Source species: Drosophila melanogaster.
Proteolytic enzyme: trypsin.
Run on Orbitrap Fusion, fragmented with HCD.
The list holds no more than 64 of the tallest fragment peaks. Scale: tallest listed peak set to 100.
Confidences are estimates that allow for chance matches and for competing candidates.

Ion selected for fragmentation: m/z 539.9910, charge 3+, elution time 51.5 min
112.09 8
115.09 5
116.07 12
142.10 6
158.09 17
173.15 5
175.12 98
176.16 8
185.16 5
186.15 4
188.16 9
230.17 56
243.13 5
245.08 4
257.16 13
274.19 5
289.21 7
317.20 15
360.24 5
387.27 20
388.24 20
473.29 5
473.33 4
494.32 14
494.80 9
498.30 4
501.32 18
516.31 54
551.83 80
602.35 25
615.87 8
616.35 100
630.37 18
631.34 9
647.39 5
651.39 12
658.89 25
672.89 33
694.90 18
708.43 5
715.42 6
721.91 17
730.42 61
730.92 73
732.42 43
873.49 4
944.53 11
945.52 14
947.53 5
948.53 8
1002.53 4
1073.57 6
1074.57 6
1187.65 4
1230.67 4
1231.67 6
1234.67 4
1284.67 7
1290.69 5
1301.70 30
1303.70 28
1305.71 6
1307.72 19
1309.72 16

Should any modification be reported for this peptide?
Yes: a TMT 6/10/11-plex tag on the N-terminus and a TMT 6/10/11-plex tag on K5.

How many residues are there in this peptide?
Residue count: 10.

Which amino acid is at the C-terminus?
Arginine (R)

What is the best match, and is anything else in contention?
(+229.16)-SALEK(+229.16)DELVR
Estimated probability: 0.99

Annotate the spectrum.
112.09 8 immonium R-NH3
115.09 5 ?
116.07 12 ?
142.10 6 ?
158.09 17 y1-NH3
173.15 5 ?
175.12 98 y1
176.16 8 ?
185.16 5 ?
186.15 4 ?
188.16 9 ?
230.17 56 intact tag
243.13 5 int LE
245.08 4 int DE
257.16 13 y2-NH3
274.19 5 y2
289.21 7 a1
317.20 15 b1
360.24 5 a2
387.27 20 y3
388.24 20 b2
473.29 5 int K(+229.16)D
473.33 4 a3
494.32 14 b5++
494.80 9 y6++
498.30 4 y4-H2O
501.32 18 b3
516.31 54 y4
551.83 80 b6++
602.35 25 ?
615.87 8 y8++
616.35 100 b7++
630.37 18 b4
631.34 9 y5
647.39 5 ?
651.39 12 y9++
658.89 25 ?
672.89 33 b8++
694.90 18 ?
708.43 5 ?
715.42 6 int LEK(+229.16)D
721.91 17 ?
730.42 61 ?
730.92 73 ?
732.42 43 ?
873.49 4 ?
944.53 11 ?
945.52 14 ?
947.53 5 ?
948.53 8 ?
1002.53 4 ?
1073.57 6 ?
1074.57 6 ?
1187.65 4 ?
1230.67 4 ?
1231.67 6 ?
1234.67 4 ?
1284.67 7 ?
1290.69 5 ?
1301.70 30 ?
1303.70 28 ?
1305.71 6 ?
1307.72 19 ?
1309.72 16 ?

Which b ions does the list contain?
b1, b2, b3, b4, b5, b6, b7 and b8.